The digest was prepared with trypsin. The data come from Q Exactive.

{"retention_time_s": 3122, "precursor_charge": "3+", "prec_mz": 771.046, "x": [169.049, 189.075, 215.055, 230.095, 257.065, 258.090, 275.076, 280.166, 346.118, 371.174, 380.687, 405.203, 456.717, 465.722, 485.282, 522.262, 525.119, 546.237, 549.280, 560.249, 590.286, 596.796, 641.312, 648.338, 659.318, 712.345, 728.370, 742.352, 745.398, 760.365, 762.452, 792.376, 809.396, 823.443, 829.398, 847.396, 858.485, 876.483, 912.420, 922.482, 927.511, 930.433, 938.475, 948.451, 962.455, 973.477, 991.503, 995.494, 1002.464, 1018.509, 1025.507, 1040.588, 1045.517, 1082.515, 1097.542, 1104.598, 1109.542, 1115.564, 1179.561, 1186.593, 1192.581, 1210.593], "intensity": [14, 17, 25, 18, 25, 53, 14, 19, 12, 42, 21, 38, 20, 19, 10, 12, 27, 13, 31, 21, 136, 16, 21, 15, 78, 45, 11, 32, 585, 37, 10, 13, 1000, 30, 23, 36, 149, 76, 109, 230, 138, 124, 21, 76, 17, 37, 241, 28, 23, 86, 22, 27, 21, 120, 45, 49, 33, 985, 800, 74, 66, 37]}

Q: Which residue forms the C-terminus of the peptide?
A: Arginine, R.

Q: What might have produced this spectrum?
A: LTC[+57.0215]GQVTSTLAPC[+57.0215]LPYLM[+15.9949]NR
P(correct): 99%

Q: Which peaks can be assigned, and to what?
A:
  549.280 y4
  712.345 y5 +Y
  809.396 y6 +P
  405.203 y6++
  922.482 y7 +L
  1082.515 y8 +C[+57.0215]
  1179.561 y9 +P
  590.286 y9++
  560.249 b5
  659.318 b6 +V
  760.365 b7 +T
  847.396 b8 +S
  948.451 b9 +T
  485.282 y4-CH4SO
  745.398 y6-CH4SO
  792.376 y6-NH3
  858.485 y7-CH4SO
  1018.509 y8-CH4SO
  1115.564 y9-CH4SO
  641.312 b6-H2O
  742.352 b7-H2O
  829.398 b8-H2O
  930.433 b9-H2O
  230.095 internal PC[+57.0215]-CO
  258.090 internal PC[+57.0215]
  346.118 internal C[+57.0215]GQ
  371.174 internal PC[+57.0215]L

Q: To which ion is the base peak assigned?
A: That's y6 at m/z 809.396, in other words the last 6 residues (PYLMNR), charge 1+.